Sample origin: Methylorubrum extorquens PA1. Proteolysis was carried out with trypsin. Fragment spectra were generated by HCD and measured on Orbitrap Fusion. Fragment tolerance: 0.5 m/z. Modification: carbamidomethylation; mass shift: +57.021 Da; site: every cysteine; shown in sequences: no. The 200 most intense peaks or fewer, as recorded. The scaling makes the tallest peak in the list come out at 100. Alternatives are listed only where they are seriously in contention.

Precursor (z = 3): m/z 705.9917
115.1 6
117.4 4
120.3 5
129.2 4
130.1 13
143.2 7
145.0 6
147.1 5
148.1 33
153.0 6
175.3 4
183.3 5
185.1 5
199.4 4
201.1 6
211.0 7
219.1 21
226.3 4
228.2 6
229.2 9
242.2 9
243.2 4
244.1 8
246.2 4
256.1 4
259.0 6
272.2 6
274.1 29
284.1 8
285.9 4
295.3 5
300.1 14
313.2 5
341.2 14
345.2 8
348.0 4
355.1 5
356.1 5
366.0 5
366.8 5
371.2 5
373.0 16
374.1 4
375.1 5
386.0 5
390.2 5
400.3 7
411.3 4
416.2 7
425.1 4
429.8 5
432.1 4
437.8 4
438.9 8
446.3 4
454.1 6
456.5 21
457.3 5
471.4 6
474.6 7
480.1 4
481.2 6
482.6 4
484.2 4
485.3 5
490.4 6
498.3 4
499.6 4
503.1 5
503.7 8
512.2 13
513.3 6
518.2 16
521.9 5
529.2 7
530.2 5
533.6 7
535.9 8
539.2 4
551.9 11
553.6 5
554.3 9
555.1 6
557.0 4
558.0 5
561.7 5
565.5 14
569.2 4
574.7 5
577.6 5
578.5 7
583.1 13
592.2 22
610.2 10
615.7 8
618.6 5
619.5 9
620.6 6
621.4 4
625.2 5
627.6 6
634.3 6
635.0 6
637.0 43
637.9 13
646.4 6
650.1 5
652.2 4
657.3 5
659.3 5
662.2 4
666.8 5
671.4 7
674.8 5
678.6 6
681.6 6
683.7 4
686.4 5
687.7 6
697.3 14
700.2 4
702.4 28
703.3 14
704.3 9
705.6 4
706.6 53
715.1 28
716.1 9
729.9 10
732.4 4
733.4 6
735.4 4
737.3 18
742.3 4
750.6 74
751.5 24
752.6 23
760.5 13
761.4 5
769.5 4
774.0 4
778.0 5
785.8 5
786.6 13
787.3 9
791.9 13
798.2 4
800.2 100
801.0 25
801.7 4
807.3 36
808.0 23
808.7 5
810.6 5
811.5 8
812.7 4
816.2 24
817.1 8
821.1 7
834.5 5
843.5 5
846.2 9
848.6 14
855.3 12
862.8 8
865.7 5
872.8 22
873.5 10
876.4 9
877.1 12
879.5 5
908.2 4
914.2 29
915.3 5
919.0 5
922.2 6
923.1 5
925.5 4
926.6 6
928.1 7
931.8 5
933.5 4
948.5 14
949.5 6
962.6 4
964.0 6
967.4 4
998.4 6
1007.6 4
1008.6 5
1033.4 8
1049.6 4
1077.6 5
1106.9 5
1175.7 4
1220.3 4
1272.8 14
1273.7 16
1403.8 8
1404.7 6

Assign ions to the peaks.
  148.1 y(1) +E
  219.1 y(2) +A
  518.2 y(5) +PMA
  834.5 b(7)
  948.5 b(8) +N
  592.2 b(10)++ +PH
  715.1 b(12)++ +MD
  750.6 b(13)++ +A
  800.2 b(14)++ +V
  848.6 b(15)++ +P
  914.2 b(16)++ +M
  130.1 y(1)-H2O
  242.2 a(2)

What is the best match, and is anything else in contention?
RIDQYSANPHMDAVPMAAE - 0.99

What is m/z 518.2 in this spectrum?
mz=518.2; ion=y(5); description=the last 5 residues (PMAAE), charge 1+